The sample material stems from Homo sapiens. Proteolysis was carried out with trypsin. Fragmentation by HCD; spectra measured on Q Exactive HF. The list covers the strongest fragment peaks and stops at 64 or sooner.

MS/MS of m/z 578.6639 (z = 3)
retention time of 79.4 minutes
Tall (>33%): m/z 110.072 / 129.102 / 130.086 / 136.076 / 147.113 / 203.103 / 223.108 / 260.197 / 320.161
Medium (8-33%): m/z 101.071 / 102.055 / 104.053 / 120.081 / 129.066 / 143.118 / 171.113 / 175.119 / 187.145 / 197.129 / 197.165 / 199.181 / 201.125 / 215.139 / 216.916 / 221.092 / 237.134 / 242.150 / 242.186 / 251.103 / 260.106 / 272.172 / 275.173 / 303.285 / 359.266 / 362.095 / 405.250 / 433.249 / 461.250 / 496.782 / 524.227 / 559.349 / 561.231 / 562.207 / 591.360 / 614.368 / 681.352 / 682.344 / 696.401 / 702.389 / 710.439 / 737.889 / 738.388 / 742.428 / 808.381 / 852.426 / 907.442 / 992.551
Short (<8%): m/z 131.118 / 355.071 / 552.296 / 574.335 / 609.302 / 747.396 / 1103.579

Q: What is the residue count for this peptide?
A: 15 residues.

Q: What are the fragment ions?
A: y1 +K at 147.113; y2 +I at 260.197; y3 2+ +I at 187.145; y5 +GE at 559.349; y6 +H at 696.401; y9 +PAQ at 992.551; y9 2+ at 496.782; b2 +KL at 242.186; b5 +LQM at 614.368; b6 +Q at 742.428; b12 2+ at 681.352; b13 2+ +I at 737.889; y1-H2O at 129.102; y1-NH3 at 130.086; y10-NH3 at 1103.579; y10-NH3 2+ at 552.296; y13-NH3 2+ at 738.388; Imm-Q at 101.071; Imm-E at 102.055; Imm-M at 104.053; Imm-H at 110.072

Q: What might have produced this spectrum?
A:
1) KLLQMQPAQHGEIIK	99%

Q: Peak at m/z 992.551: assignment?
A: You are looking at y9 at m/z 992.551, which corresponds to the last 9 residues (PAQHGEIIK), charge 1+.

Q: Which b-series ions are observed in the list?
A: b2, b5, b6, b12 and b13.

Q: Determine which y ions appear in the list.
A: y1, y2, y3, y5, y6 and y9.